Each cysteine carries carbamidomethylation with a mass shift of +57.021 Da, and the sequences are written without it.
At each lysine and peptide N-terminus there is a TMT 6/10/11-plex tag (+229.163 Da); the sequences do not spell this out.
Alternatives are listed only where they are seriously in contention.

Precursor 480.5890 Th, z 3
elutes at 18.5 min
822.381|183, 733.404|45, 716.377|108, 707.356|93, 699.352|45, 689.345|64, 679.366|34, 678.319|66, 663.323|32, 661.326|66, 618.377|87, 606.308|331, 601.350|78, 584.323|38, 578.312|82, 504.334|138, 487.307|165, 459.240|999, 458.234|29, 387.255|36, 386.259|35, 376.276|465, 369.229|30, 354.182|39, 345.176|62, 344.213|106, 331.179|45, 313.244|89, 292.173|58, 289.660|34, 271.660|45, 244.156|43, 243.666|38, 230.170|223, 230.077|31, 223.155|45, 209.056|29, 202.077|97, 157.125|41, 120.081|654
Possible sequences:
1) NDFTDNQK [99%]
Modified residues: only the fixed ones | Molecular formula: C56[13C]8H100N14[15N]2O21 | Intensity explained: 79% | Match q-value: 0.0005 | Observed mass: 1438.745 Da
Peaks accounted for:
120.081  imm. F
230.077  internal-DN
230.170  cleaved tag
244.156  y2-NH3++
344.213  b1+
376.276  y1+
459.240  b2+
487.307  y2-NH3+
504.334  y2+
578.312  a3+
601.350  y3-NH3+
606.308  b3+
618.377  y3+
689.345  b4-H2O+
707.356  b4+
716.377  y4-NH3+
733.404  y4+
822.381  b5+

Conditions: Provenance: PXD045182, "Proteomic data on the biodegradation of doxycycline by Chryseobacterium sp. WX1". The sample derives from Chryseobacterium sp. P567. Recorded for this sample: strain: WX1; material: cells; time: 24 h; medium: doxycycline degradation medium. Proteolytic enzyme: trypsin. Run on Orbitrap Exploris 480, fragmented with HCD.